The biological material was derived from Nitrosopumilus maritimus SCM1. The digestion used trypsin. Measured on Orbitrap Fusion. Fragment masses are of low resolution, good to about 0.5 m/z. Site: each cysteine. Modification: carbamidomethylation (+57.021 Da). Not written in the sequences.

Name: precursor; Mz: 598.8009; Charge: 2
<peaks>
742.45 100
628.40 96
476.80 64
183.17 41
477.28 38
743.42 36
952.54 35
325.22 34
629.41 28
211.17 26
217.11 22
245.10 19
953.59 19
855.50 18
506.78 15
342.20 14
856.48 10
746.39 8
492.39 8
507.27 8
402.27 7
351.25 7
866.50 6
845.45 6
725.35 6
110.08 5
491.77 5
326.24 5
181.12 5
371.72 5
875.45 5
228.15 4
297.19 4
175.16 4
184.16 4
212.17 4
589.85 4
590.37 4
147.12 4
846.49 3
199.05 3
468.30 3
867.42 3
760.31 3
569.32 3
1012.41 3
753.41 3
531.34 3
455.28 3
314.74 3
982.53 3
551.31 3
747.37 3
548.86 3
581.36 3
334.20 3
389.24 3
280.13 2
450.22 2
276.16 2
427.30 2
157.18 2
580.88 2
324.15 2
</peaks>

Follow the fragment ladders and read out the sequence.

With m/z 598.8009 and charge 2+, the precursor has a neutral mass of 1195.587 Da.

y series read C-terminus first; origin at water plus a proton (19.018):
y1 175.16: +156.14 = R
y3 402.27: +227.11 = maybe A + R, or K/Q + V, or L/I + N; order not shown
y4 531.34: +129.07 = E
y5 628.40: +97.06 = P
y6 742.45: +114.05 = N
y7 855.50: +113.05 = L/I
y8 952.54: +97.04 = P
What is left from the last y ion to MH+: 244.05 = maybe D + E, or F + P, or L/I + M, or M(+15.99) + P; order not shown

The b series goes from the N-terminus, and its starting value is a proton (1.007):
b2 245.10: +244.09 = maybe D + E, or F + P, or L/I + M, or M(+15.99) + P; order not shown
b3 342.20: +97.10 = P
b4 455.28: +113.08 = L/I
b5 569.32: +114.04 = N

Result: {244.09}PLNPE{227.11}R, incomplete where a mass is shown. L stands for leucine or isoleucine, which have the same mass.

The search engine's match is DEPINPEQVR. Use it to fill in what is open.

DE accounts for the 244.09 gap (calc. 244.070).
QV accounts for the 227.11 gap (calc. 227.127).
Peptide mass: 1195.583 Da (calculated).

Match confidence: 99%
Peak assignments:
- y6, 742.45
- y5, 628.40
- y8^2, 476.80
- y6 M+1, 743.42
- y8, 952.54
- y5 M+1, 629.41
- a2, 217.11
- b2, 245.10
- y8 M+1, 953.59
- y7, 855.50
- b3, 342.20
- y7 M+1, 856.48
- y3, 402.27
- y6-NH3, 725.35
- y6^2, 371.72
- y1, 175.16
- p-H2O^2, 589.85
- b5, 569.32
- y4, 531.34
- b4, 455.28
- y5^2, 314.74
- b5-H2O, 551.31
- a4, 427.30
- y1-H2O, 157.18
- b3-H2O, 324.15